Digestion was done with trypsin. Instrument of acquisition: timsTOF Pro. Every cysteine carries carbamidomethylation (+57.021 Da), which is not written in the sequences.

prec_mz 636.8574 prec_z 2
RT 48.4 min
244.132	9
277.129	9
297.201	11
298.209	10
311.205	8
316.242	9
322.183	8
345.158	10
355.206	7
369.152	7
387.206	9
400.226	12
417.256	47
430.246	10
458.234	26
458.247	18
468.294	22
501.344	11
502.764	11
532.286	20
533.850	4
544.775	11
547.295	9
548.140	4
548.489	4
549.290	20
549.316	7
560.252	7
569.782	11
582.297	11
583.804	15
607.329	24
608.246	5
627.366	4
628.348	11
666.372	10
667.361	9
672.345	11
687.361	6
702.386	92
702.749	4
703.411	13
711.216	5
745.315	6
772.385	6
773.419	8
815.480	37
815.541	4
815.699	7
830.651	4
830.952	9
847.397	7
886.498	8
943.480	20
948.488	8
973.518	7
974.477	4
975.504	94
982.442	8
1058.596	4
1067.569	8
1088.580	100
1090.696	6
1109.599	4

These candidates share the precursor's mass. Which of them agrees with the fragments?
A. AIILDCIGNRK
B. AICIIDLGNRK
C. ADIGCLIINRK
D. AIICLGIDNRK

D
The number of matched b and y ions is 4 for A, 6 for B, 1 for C and 9 for D.

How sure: 99%
Assigned peaks: 298.209: b(3) | 387.206: int(IIC) | 400.226: y(3)-NH3 | 417.256: y(3) | 430.246: a(4) | 458.247: b(4) | 532.286: y(4) | 627.366: y(5)-H2O | 628.348: b(6) | 702.386: y(6) | 815.480: y(7) | 975.504: y(8) | 1088.580: y(9) | 1109.599: b(10)-NH3